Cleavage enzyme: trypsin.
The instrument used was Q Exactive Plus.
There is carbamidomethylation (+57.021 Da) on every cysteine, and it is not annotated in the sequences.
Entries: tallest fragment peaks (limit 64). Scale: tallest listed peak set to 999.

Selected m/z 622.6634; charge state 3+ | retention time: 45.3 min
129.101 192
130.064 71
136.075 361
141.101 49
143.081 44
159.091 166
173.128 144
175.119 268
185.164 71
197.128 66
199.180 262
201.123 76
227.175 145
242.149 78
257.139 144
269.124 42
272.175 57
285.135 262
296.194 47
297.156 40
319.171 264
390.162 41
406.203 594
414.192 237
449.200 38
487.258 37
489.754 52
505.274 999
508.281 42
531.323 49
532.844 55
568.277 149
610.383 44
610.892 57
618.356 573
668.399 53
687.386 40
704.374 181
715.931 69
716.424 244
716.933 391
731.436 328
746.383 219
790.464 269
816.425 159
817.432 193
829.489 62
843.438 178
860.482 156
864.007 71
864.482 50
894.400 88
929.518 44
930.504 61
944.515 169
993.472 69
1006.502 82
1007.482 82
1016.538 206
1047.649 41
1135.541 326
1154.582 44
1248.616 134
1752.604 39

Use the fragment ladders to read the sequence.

The neutral mass is 1864.968 Da for the 3+ precursor at m/z 622.6634.

Start at 19.018 (water plus a proton) and follow the y series from the C-terminus:
y1 175.119: +156.101 = R
y3 319.171: +144.052 = a gap that may be G + S (this step gives no order)
y4 406.203: +87.032 = S
y5 505.274: +99.071 = V
y6 618.356: +113.082 = L/I
y7 731.436: +113.080 = L/I
y8 860.482: +129.046 = E
Mass difference, last y ion to MH+: 1005.49 = a gap that this step does not resolve

The b ladder begins at 1.007 (a proton) and is read from the N-terminus:
b2 143.081: +142.074 = perhaps A + A
b3 242.149: +99.068 = V
b 746.383: +504.234 = a gap that this step does not resolve
b 843.438: +97.055 = P
b 1006.502: +163.064 = Y
b 1135.541: +129.039 = E
b 1248.616: +113.075 = L/I

Partial sequence: <gap 142.074>V<gap 504.234>PYELLVS<gap 144.052>R. I and L are not distinguished.

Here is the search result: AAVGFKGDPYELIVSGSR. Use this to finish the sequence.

142.074 = AA (calculated 142.074)
504.234 = GFKGD (calculated 504.233)
144.052 = GS (calculated 144.053)
Its calculated mass is 1864.968 Da, and the precursor gives 1864.968.

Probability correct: 99%
Assignments:
- 175.12: y1
- 319.17: y3
- 406.20: y4
- 505.27: y5
- 618.36: y6
- 731.44: y7
- 860.48: y8
- 143.08: b2
- 242.15: b3
- 746.38: b8
- 843.44: b9
- 1006.50: b10
- 1135.54: b11
- 568.28: b11^2+
- 1248.62: b12
- 487.26: y5-H2O
- 199.18: internal LI-CO
- 227.18: internal LI
- 390.16: internal PYE
- 136.08: immonium Y